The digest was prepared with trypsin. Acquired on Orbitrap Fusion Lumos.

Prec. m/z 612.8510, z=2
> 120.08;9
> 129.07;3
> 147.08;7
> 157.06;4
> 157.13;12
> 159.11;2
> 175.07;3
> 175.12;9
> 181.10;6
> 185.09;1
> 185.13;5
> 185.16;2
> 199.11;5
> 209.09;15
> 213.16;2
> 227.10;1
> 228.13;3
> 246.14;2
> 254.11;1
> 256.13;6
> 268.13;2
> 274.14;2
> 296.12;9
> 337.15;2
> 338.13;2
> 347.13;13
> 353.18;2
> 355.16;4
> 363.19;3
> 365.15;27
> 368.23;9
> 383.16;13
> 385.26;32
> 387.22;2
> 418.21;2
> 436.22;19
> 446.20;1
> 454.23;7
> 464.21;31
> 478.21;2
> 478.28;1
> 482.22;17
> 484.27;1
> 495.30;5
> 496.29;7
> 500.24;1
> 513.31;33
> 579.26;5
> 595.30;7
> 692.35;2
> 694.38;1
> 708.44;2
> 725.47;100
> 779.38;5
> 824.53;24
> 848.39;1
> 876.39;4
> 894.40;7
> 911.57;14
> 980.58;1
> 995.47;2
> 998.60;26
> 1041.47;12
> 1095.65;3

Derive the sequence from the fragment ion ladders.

The precursor is at m/z 612.8510, its charge is 2+, and its neutral mass is 1223.687 Da.

Starting from water plus a proton (19.018), the y series reads from the C-terminus:
y1 175.12: +156.10 = R
y3 385.26: +210.14 = a gap that fits L/I + P (order open)
y4 513.31: +128.05 = Q
y6 725.47: +212.16 = a gap that fits L/I + V (order open)
y7 824.53: +99.06 = V
y8 911.57: +87.04 = S
y9 998.60: +87.03 = S
y10 1095.65: +97.05 = P
Last y ion to MH+: 129.04 = E

Starting from a proton (1.007), the b series reads from the N-terminus:
b2 227.10: +226.09 = a gap that fits E + P (order open)
b 500.24: +273.14 = a stretch that the mass alone does not identify

Putting the steps together: EPSSV{212.16}Q{210.14}R. This is not a full sequence.

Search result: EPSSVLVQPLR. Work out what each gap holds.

212.16 = LV (calculated 212.152)
210.14 = PL (calculated 210.137)
Its calculated mass is 1223.687 Da, and the precursor gives 1223.687.

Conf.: confident
Labelled peaks:
- 175.12: y1 +R
- 385.26: y3 +PL
- 513.31: y4 +Q
- 725.47: y6 +LV
- 824.53: y7 +V
- 911.57: y8 +S
- 998.60: y9 +S
- 1095.65: y10 +P
- 227.10: b2 +EP
- 500.24: b5 +SSV
- 368.23: y3-NH3
- 495.30: y4-H2O
- 496.29: y4-NH3
- 708.44: y6-NH3
- 980.58: y9-H2O
- 209.09: b2-H2O
- 296.12: b3-H2O
- 383.16: b4-H2O
- 482.22: b5-H2O
- 595.30: b6-H2O
- 694.38: b7-H2O
- 199.11: a2
- 147.08: int. SS-CO
- 157.06: int. SS-H2O
- 175.07: int. SS
- 185.09: int. PS
- 185.16: int. VL-CO
- 213.16: int. VL
- 228.13: int. VQ
- 256.13: int. SSV-H2O
- 274.14: int. SSV
- 387.22: int. SSVL
- 484.27: int. PSSVL